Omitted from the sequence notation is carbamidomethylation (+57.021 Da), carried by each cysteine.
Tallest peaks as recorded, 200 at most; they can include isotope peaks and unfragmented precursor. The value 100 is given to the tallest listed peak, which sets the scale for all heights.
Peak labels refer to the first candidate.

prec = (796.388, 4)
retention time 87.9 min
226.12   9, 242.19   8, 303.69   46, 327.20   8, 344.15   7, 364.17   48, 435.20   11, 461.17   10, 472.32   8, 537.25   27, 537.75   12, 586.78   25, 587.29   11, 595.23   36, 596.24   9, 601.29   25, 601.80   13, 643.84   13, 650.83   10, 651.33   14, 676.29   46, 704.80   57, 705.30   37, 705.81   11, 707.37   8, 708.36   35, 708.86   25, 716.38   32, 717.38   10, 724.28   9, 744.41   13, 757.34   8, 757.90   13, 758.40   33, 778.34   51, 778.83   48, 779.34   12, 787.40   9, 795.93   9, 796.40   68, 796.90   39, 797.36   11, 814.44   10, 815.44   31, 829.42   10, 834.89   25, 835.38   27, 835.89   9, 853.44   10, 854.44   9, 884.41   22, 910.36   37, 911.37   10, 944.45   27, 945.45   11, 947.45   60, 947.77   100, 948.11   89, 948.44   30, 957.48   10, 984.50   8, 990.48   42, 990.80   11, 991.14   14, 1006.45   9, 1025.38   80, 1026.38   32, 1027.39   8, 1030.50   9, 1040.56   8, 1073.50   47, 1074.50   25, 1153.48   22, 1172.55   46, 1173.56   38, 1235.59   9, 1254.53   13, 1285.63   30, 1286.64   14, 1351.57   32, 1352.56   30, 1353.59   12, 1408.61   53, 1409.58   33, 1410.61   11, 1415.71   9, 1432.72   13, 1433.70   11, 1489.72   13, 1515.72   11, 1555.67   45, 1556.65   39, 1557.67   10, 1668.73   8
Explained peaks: 242.19: int LK, 327.20: int PTK, 344.15: int DEV, 364.17: y3, 435.20: y4, 595.23: y5, 596.24: y5 M+1, 643.84: b11++, 676.29: y11++, 704.80: y12++, 705.30: y12++ M+1, 705.81: y12++ M+2, 708.36: b12++, 708.86: b12++ M+1, 724.28: y6, 757.90: b13++, 758.40: b20+++, 778.34: y13++, 814.44: b14++, 834.89: y14++, 835.38: y14++ M+1, 835.89: y14++ M+2, 884.41: y15++, 910.36: y7, 911.37: y7 M+1, 947.45: y24+++, 947.77: y24+++ M+1, 948.11: y24+++ M+2, 948.44: y24+++ M+3, 1006.45: y17++, 1025.38: y8, 1026.38: y8 M+1, 1027.39: y8 M+2, 1153.48: y9, 1254.53: y10, 1351.57: y11, 1352.56: y11 M+1, 1408.61: y12, 1415.71: b12, 1555.67: y13, 1668.73: y14
Peptide: TLKPEREGLFDEVIFGPTKDWECACGK
Posterior probability: 99%
Modifications: only the fixed ones
Elemental formula: C141H216N36O44S2
Calculated mass: 3181.5213 Da
Matched intensity: 54%
Bonds covered: 16 of 26
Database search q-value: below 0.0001
Protein match: DNA-directed RNA polymerase subunit beta' (rpoC, Q8DS47)
Protein positions: 38-64
Protein's organism: Streptococcus mutans
Neutral mass: 3181.523 Da

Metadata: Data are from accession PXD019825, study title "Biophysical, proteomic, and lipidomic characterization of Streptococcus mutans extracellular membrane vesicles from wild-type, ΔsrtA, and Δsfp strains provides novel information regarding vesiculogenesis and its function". The origin of the sample is Streptococcus mutans serotype C. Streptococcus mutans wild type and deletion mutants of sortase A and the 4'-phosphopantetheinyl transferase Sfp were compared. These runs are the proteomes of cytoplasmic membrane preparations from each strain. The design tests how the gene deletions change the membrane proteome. The protease used was trypsin. The instrument used was Q Exactive HF.